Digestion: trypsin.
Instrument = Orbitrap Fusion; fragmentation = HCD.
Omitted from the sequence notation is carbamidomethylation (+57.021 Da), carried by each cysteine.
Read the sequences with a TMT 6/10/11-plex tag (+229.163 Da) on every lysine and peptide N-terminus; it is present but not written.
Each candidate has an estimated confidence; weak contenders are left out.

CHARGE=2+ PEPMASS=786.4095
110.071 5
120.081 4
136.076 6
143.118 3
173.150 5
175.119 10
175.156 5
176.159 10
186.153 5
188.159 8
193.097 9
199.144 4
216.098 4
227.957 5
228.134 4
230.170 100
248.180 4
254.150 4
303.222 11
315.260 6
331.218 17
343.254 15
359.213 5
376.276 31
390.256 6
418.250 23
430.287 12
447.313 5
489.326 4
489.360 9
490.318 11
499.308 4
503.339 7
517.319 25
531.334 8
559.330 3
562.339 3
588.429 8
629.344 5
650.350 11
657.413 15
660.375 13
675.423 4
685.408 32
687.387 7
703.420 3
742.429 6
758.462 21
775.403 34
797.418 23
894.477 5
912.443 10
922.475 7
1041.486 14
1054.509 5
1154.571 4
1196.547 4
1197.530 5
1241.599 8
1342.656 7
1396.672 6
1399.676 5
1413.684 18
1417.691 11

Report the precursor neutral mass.
Computed: 1570.804 Da. Method: (m/z − 1.00728) × 2.

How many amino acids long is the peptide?
Peptide length = 9 residues.

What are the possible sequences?
TSIEDFCNK
ID confidence: 99%

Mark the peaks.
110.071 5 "unknown"
120.081 4 "immonium F"
136.076 6 "unknown"
143.118 3 "unknown"
173.150 5 "unknown"
175.119 10 "unknown"
175.156 5 "unknown"
176.159 10 "unknown"
186.153 5 "unknown"
188.159 8 "unknown"
193.097 9 "unknown"
199.144 4 "unknown"
216.098 4 "unknown"
227.957 5 "unknown"
228.134 4 "unknown"
230.170 100 "whole tag"
248.180 4 "unknown"
254.150 4 "unknown"
303.222 11 "a1"
315.260 6 "unknown"
331.218 17 "b1"
343.254 15 "unknown"
359.213 5 "unknown"
376.276 31 "y1"
390.256 6 "a2"
418.250 23 "b2"
430.287 12 "unknown"
447.313 5 "unknown"
489.326 4 "unknown"
489.360 9 "unknown"
490.318 11 "y2"
499.308 4 "unknown"
503.339 7 "a3"
517.319 25 "unknown"
531.334 8 "b3"
559.330 3 "unknown"
562.339 3 "unknown"
588.429 8 "unknown"
629.344 5 "unknown"
650.350 11 "y3"
657.413 15 "unknown"
660.375 13 "b4"
675.423 4 "unknown"
685.408 32 "unknown"
687.387 7 "unknown"
703.420 3 "unknown"
742.429 6 "unknown"
758.462 21 "unknown"
775.403 34 "b5"
797.418 23 "y4"
894.477 5 "a6"
912.443 10 "y5"
922.475 7 "b6"
1041.486 14 "y6"
1054.509 5 "unknown"
1154.571 4 "y7"
1196.547 4 "b8"
1197.530 5 "unknown"
1241.599 8 "y8"
1342.656 7 "unknown"
1396.672 6 "unknown"
1399.676 5 "unknown"
1413.684 18 "unknown"
1417.691 11 "unknown"

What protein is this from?
Guanylate binding protein 128up (128up, P32234), residues 316 to 324.

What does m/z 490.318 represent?
m/z 490.318 is labelled y2, which refers to the last 2 residues (NK), charge 1+.